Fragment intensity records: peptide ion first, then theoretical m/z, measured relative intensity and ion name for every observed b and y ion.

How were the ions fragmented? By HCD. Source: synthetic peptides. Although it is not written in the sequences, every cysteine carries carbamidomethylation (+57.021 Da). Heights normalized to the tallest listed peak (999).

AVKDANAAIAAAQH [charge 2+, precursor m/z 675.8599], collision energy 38
156.077 = 999 (y1+), 171.113 = 50 (b2+), 284.135 = 120 (y2+), 299.208 = 30 (b3+), 355.172 = 180 (y3+), 371.198 = 60 (b8++), 414.235 = 140 (b4+), 426.210 = 150 (y4+), 427.740 = 20 (b9++), 485.272 = 70 (b5+),
497.247 = 220 (y5+), 590.807 = 30 (y12++), 599.315 = 30 (b6+), 610.331 = 80 (y6+), 670.352 = 60 (b7+), 681.368 = 70 (y7+), 741.389 = 80 (b8+), 752.405 = 40 (y8+), 854.473 = 30 (b9+), 866.448 = 30 (y9+),
925.510 = 20 (b10+), 937.485 = 20 (y10+), 1052.512 = 30 (y11+), 1180.607 = 20 (y12+)

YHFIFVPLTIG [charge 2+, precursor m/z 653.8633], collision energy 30
189.123 = 310 (y2+), 290.171 = 70 (y3+), 301.130 = 160 (b2+), 448.198 = 170 (b3+), 452.739 = 120 (b7++), 500.308 = 140 (y5+), 559.805 = 40 (b9++), 561.282 = 130 (b4+), 708.350 = 250 (b5+), 807.419 = 999 (b6+),
1017.556 = 100 (b8+), 1118.603 = 110 (b9+)

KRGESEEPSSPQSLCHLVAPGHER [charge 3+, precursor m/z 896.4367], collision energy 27
595.295 = 999 (y5+), 666.332 = 999 (y6+), 765.400 = 999 (y7+), 800.904 = 333 (y14++), 878.484 = 666 (y8+), 887.936 = 333 (y16++), 905.413 = 666 (b16++), 961.955 = 999 (b17++), 1011.489 = 999 (b18++), 1047.008 = 999 (b19++)

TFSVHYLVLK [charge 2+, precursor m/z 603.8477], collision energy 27
147.113 = 739 (y1+), 249.123 = 380 (b2+), 260.197 = 400 (y2+), 336.155 = 250 (b3+), 359.265 = 90 (y3+), 386.739 = 170 (y6++), 436.274 = 90 (y7++), 472.349 = 110 (y4+), 479.790 = 579 (y8++), 553.324 = 320 (y9++),
635.413 = 230 (y5+), 735.346 = 100 (b6+), 772.472 = 619 (y6+), 848.430 = 200 (b7+), 871.540 = 190 (y7+), 947.499 = 440 (b8+), 958.572 = 999 (y8+), 1060.583 = 230 (b9+)

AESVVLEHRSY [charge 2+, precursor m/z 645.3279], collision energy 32
182.081 = 110 (y1+), 201.087 = 410 (b2+), 269.113 = 10 (y2+), 288.119 = 400 (b3+), 346.162 = 20 (y5++), 387.187 = 140 (b4+), 402.704 = 50 (y6++), 425.214 = 120 (y3+), 452.238 = 130 (y7++), 486.256 = 40 (b5+),
501.772 = 60 (y8++), 511.275 = 10 (b9++), 545.288 = 190 (y9++), 554.791 = 210 (b10++), 562.273 = 559 (y4+), 609.809 = 30 (y10++), 691.316 = 519 (y5+), 804.400 = 999 (y6+), 865.441 = 10 (b8+), 903.468 = 919 (y7+),
1002.537 = 160 (y8+), 1089.569 = 400 (y9+)

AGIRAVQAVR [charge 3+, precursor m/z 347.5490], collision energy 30
129.066 = 110 (b2+), 175.119 = 290 (y1+), 274.187 = 90 (y2+), 345.224 = 330 (y3+), 398.251 = 90 (b4+), 400.248 = 120 (y7++), 456.791 = 280 (y8++), 469.288 = 100 (b5+), 473.283 = 220 (y4+), 485.301 = 999 (y9++),
568.357 = 160 (b6+), 643.389 = 100 (y6+), 696.415 = 100 (b7+)

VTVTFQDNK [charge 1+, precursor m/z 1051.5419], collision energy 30
147.113 = 60 (y1+), 201.123 = 569 (b2+), 261.156 = 699 (y2+), 300.192 = 100 (b3+), 376.183 = 639 (y3+), 401.239 = 609 (b4+), 504.241 = 759 (y4+), 548.308 = 200 (b5+), 651.310 = 999 (y5+), 676.366 = 110 (b6+),
752.357 = 999 (y6+), 791.393 = 200 (b7+), 851.426 = 380 (y7+), 952.473 = 150 (y8+)

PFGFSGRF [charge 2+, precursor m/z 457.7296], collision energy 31
245.128 = 90 (b2+), 302.150 = 70 (b3+), 379.209 = 40 (y3+), 449.218 = 20 (b4+), 466.241 = 110 (y4+), 613.309 = 90 (y5+), 670.331 = 999 (y6+), 817.399 = 809 (y7+)

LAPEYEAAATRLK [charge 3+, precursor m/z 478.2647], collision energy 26
185.128 = 289 (b2+), 294.695 = 22 (y5++), 411.224 = 44 (b4+), 511.785 = 111 (y9++), 517.346 = 44 (y4+), 576.306 = 67 (y10++), 588.383 = 67 (y5+), 624.833 = 999 (y11++), 659.420 = 44 (y6+), 660.351 = 89 (y12++),
730.457 = 44 (y7+), 1022.563 = 22 (y9+)

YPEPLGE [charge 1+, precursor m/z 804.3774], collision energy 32
205.082 = 60 (y2+), 261.123 = 180 (b2+), 318.166 = 110 (y3+), 390.166 = 240 (b3+), 415.219 = 999 (y4+), 487.219 = 40 (b4+), 544.261 = 60 (y5+), 600.303 = 80 (b5+), 641.314 = 140 (y6+), 657.324 = 30 (b6+)

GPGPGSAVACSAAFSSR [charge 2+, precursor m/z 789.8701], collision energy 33
155.081 = 180 (b2+), 175.119 = 50 (y1+), 212.103 = 120 (b3+), 262.151 = 40 (y2+), 309.156 = 100 (b4+), 349.183 = 110 (y3+), 366.177 = 130 (b5+), 453.209 = 50 (b6+), 496.251 = 120 (y4+), 524.246 = 60 (b7+),
567.289 = 100 (y5+), 623.315 = 60 (b8+), 638.326 = 90 (y6+), 684.322 = 320 (y14++), 694.352 = 30 (b9+), 712.833 = 90 (y15++), 725.358 = 180 (y7+), 761.359 = 160 (y16++), 885.388 = 390 (y8+), 956.425 = 999 (y9+),
1055.494 = 549 (y10+), 1126.531 = 410 (y11+), 1213.563 = 210 (y12+), 1270.584 = 160 (y13+), 1367.637 = 100 (y14+), 1424.659 = 260 (y15+)

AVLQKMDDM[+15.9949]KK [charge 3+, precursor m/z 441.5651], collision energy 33
147.113 = 689 (y1+), 171.113 = 689 (b2+), 211.625 = 60 (y3++), 275.208 = 370 (y2+), 422.243 = 450 (y3+), 456.220 = 410 (y7++), 520.249 = 170 (y8++), 537.270 = 250 (y4+), 576.791 = 589 (y9++), 626.325 = 80 (y10++),
652.297 = 380 (y5+), 783.338 = 999 (y6+), 911.432 = 949 (y7+)